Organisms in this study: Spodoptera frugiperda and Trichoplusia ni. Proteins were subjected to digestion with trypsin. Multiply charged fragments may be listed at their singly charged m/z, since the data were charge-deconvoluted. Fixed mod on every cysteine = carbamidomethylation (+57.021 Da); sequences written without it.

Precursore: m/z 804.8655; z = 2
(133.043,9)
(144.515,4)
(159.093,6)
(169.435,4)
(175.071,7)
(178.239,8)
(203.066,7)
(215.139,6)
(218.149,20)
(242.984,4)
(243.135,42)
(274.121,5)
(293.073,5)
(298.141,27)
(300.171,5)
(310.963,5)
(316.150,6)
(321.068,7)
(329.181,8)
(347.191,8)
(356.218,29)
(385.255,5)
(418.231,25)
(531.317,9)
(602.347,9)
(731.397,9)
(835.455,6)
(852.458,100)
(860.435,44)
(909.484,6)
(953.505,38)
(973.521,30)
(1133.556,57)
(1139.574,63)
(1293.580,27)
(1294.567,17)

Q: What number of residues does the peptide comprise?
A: Its length is 14 residues.

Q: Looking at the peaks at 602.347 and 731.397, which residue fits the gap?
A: The match is glutamate (E): gap 129.050, residue mass 129.043.

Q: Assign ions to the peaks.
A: 218.15 y2, 347.19 y3, 418.23 y4, 531.32 y5, 602.35 y6, 731.40 y7, 860.44 y8, 973.52 y9, 1133.56 y10, 1293.58 y11, 203.07 b2, 316.15 b3, 329.18 y3-H2O, 298.14 b3-H2O, 175.07 a2, 215.14 int(LE-CO), 243.14 int(LE), 274.12 int(LC), 293.07 int(CC-CO), 321.07 int(CC), 133.04 imm C(cam)

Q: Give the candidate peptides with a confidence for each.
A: DSLCCLEEALAEAK
Confidence: 99%

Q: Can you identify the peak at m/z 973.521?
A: The signal at m/z 973.521 corresponds to y9, namely the last 9 residues (LEEALAEAK), charge 1+.

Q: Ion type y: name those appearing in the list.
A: y2, y3, y4, y5, y6, y7, y8, y9, y10 and y11.

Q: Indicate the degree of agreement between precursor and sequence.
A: We calculate m/z 804.8658, so the error is -0.4 ppm.